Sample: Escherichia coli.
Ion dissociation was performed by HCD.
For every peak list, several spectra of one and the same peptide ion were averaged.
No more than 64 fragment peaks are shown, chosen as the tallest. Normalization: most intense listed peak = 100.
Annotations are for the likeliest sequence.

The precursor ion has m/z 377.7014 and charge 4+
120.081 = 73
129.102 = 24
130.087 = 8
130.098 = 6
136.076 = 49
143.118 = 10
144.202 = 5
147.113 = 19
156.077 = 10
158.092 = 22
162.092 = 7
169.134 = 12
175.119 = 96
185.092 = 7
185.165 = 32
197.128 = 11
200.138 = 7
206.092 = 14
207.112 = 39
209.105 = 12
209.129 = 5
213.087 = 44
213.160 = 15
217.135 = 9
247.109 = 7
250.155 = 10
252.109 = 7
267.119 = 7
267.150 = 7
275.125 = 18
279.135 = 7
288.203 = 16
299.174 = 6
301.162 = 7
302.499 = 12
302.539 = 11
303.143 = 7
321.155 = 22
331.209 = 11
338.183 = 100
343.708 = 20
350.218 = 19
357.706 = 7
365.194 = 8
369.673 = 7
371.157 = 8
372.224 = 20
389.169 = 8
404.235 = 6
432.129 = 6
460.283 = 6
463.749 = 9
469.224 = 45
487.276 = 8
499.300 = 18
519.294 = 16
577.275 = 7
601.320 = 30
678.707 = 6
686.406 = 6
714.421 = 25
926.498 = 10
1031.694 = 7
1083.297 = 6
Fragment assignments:
| m/z | ion |
|---|---|
| 136.076 | imm. Y |
| 158.092 | y1-17 |
| 175.119 | y1 |
| 185.092 | internal-PD-28 |
| 185.165 | a2 |
| 213.087 | internal-PD |
| 213.160 | b2 |
| 252.109 | internal-HN |
| 275.125 | internal-HH |
| 301.162 | b5^2 |
| 321.155 | y2-17 |
| 338.183 | y2 |
| 350.218 | b3 |
| 357.706 | b6^2 |
| 365.194 | internal-HNL |
| 389.169 | internal-HHN |
| 463.749 | b8^2 |
| 469.224 | y3 |
| 487.276 | b4 |
| 601.320 | b5 |
| 926.498 | b8 |
Sequences that fit:
1. IVHHNLPDLMYR 0.99
Explained intensity: 51% | Protein: Inducible lysine decarboxylase (cadA, P0A9H3) | Position in protein: 597-608 | Residues whose order the peaks leave open: I1-V2, P7-D8